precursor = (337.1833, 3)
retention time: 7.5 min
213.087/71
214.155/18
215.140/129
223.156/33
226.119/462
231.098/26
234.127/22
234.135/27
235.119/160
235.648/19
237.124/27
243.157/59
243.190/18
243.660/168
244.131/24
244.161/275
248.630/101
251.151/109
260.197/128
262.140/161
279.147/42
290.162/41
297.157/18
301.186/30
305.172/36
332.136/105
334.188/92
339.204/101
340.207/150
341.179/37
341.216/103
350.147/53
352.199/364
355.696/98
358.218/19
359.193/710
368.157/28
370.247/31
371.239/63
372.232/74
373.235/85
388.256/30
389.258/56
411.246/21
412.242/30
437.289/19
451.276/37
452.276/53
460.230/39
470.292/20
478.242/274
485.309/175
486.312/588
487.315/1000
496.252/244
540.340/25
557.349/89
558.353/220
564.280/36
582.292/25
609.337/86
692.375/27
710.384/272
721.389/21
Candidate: GEITIHPDK
Match confidence: 0.99
Calculated monoisotopic mass: 1008.5240 Da | Mass error: +4.0 ppm | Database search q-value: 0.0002
Fragment ions:
ion	m/z
y2-H2O	244.131
y4++	248.630
y2	262.140
y5++	305.172
internal TIH-H2O	334.188
y3-H2O	341.179
internal HPD	350.147
internal TIH	352.199
y6++	355.696
y3	359.193
y7++	412.242
y4-H2O	478.242
y4	496.252
y5	609.337
y6-H2O	692.375
y6	710.384

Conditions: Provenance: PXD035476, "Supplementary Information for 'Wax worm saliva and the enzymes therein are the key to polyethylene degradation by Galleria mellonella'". Sample species: Galleria mellonella. The protease used was trypsin. Data acquired on Q Exactive HF.